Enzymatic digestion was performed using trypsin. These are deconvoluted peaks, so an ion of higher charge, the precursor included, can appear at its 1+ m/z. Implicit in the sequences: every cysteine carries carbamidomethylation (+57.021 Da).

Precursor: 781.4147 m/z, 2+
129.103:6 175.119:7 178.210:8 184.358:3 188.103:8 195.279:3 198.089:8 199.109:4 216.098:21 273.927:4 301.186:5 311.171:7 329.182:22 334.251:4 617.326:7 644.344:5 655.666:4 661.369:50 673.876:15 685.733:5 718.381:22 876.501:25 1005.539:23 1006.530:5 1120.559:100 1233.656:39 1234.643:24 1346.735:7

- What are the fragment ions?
  y1 (175.119), y5 (661.369), y7 (876.501), y8 (1005.539), y9 (1120.559), y10 (1233.656), y10²⁺ (617.326), y11 (1346.735), y11²⁺ (673.876), b2 (216.098), b3 (329.182), y5-NH3 (644.344), b2-H2O (198.089), b3-H2O (311.171), a2 (188.103), a3 (301.186)

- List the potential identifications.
  NTLIDESKPLFER (confidence 99%)

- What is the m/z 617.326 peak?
  Ion: y10²⁺. m/z: 617.326. Corresponds to the last 10 residues (IDESKPLFER), charge 2+.

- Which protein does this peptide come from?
  Deoxyhypusine hydroxylase (LOC113492078, A0A7E5VA62, Trichoplusia ni), residues 166 to 178.

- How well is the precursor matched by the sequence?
  By calculation the m/z is 781.4147, which means an error of 0.0 ppm.